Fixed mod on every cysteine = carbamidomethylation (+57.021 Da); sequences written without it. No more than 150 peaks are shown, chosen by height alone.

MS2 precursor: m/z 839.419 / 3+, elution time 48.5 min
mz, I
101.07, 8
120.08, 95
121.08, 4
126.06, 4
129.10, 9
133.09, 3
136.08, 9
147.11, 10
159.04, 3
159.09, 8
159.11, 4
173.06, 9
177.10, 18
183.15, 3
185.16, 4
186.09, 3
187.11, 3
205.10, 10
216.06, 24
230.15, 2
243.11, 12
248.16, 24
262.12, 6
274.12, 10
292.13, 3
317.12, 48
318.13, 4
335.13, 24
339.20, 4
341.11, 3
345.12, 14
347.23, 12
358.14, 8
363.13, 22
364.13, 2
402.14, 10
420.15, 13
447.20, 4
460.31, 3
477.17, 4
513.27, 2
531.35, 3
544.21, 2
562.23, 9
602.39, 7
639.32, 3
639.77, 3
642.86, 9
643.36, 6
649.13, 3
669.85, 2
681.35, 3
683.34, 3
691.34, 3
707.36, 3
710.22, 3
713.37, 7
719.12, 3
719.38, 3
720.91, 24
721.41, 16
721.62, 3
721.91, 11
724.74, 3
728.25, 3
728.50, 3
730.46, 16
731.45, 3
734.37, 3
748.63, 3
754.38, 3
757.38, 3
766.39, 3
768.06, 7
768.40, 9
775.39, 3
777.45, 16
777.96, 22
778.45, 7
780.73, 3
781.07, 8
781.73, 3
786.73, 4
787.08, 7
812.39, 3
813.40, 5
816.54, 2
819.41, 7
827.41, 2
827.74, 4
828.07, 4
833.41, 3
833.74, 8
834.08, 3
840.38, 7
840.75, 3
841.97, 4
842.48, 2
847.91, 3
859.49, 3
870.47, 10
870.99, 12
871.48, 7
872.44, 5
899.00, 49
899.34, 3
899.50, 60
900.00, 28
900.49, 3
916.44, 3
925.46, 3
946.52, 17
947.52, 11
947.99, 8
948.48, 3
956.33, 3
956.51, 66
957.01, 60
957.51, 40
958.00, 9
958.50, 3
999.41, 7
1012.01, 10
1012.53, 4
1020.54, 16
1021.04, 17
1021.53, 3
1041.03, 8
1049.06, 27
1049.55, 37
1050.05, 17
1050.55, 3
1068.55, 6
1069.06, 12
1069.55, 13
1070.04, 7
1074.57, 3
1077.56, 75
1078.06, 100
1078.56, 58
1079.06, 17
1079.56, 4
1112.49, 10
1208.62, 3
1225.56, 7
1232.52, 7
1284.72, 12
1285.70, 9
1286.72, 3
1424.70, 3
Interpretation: [Carbamyl]-DGFGGQDGGELRPLQSEGAAALVTK (0.99)
Mods: carbamylation on the N-terminus
Species: Homo sapiens
Fragment assignments: y1 147.11; y2 248.16; y3 347.23; y4 460.31; y5 531.35; y6 602.39; y8 730.46; y9 859.49; y10 946.52; y11 1074.57; y13 1284.72; y13^2 642.86; y14^2 720.91; y15^2 777.45; y16^2 841.97; y17^2 870.47; y18^2 899.00; y19^2 956.51; y20^2 1020.54; y21^2 1049.06; y22^2 1077.56; b1 159.04; b2 216.06; b3 363.13; b4 420.15; b5 477.17; b12 1232.52; y1-18 129.10; y2-18 230.15; y19-17^2 947.99; y20-17^2 1012.01; y22-18^2 1068.55; y22-17^2 1069.06; b3-18 345.12; b4-18 402.14; a3 335.13; precursor-18^3 833.41; precursor-17^3 833.74; internal DG 173.06; internal GF-28 177.10; internal GQ 186.09; internal GF 205.10; internal GGQ 243.11; internal GFG 262.12; internal PLQ 339.20; internal GGQD 358.14; imm(Q) 101.07; imm(F) 120.08; imm(F) 13C 121.08; b3 13C 364.13; y13^2 13C 643.36; y14^2 13C 721.41; y15^2 13C 777.96; precursor-17^3 13C 834.08; y18^2 13C 899.50; y18^2 13C2 900.00; y18^2 13C3 900.49; y10 13C 947.52; y19^2 13C 957.01; y19^2 13C2 957.51; y20^2 13C 1021.04; y21^2 13C 1049.55; y21^2 13C2 1050.05; y21^2 13C3 1050.55; y22-17^2 13C 1069.55; y22^2 13C 1078.06; y22^2 13C2 1078.56; y22^2 13C3 1079.06

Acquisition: The material is from Homo sapiens. Digestion was done with trypsin. Fragmentation by HCD.